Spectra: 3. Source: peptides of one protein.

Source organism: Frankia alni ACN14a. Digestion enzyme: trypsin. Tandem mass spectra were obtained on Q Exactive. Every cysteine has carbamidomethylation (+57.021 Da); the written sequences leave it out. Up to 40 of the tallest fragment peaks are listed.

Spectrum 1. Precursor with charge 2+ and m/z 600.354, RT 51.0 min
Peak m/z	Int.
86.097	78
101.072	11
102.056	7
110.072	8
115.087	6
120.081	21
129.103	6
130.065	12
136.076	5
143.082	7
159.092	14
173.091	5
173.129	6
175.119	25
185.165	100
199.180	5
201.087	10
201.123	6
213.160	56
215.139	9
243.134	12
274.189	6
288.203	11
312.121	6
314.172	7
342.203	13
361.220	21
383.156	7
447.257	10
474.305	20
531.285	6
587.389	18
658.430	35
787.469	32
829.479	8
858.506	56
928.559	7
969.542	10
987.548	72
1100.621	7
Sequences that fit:
* VLEAEALISVR (very high)
Fragment annotation:
175.119 → y1
274.189 → y2
361.220 → y3
474.305 → y4
587.389 → y5
658.430 → y6
787.469 → y7
858.506 → y8
987.548 → y9
213.160 → b2
342.203 → b3
969.542 → y9-H2O
185.165 → a2
173.091 → int. EA-CO
173.129 → int. IS-CO
201.087 → int. EA
201.123 → int. IS
215.139 → int. LE-CO
243.134 → int. LE
314.172 → int. LEA
86.097 → immonium L/I
102.056 → immonium E

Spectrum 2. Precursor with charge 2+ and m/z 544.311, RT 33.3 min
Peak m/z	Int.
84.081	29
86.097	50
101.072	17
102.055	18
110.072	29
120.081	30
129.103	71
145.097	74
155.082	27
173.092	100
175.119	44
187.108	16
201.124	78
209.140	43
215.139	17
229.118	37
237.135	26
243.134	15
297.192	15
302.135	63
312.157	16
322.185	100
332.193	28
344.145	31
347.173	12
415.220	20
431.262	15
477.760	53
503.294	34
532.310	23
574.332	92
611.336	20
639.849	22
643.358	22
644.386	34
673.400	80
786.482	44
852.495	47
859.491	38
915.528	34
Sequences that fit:
* TAELVASQLR (very high)
Fragment annotation:
175.119 → y1
503.294 → y4
574.332 → y5
673.400 → y6
786.482 → y7
915.528 → y8
173.092 → b2
302.135 → b3
415.220 → b4
155.082 → b2-H2O
145.097 → a2
215.139 → int. EL-CO
243.134 → int. EL
86.097 → immonium L/I
101.072 → immonium Q
102.055 → immonium E
Another precursor seems to contribute: VEDVLTVGQK [z=2] - b2 229.118, y3 332.193, b3 344.145, y4 431.262, y5 532.310, y8 859.491

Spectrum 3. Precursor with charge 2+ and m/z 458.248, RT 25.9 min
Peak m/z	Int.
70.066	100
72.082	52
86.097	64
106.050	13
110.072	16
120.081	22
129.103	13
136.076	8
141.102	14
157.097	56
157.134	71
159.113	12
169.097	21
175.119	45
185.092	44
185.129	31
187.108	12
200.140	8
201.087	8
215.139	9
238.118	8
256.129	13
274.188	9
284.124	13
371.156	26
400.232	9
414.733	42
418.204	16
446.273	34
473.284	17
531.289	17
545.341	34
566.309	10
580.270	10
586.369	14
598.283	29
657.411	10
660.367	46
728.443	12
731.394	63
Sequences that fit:
* SPADVSALR (very high)
Fragment annotation:
175.119 → y1
446.273 → y4
545.341 → y5
660.367 → y6
414.733 → y8²⁺
185.092 → b2
256.129 → b3
371.156 → b4
238.118 → b3-H2O
157.097 → a2
141.102 → int. PA-CO
157.134 → int. AL-CO
159.113 → int. VS-CO
169.097 → int. PA
185.129 → int. AL
187.108 → int. VS
284.124 → int. PAD
70.066 → immonium P
72.082 → immonium V
86.097 → immonium L/I

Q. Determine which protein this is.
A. Transcriptional regulator (GntR-family) (FRAAL4915, Q0RG33).

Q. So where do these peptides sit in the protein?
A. TAELVASQLR (10-19), VLEAEALISVR (56-66), SPADVSALR (121-129).

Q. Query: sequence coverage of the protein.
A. Together they cover 30 out of 263 residues (11%).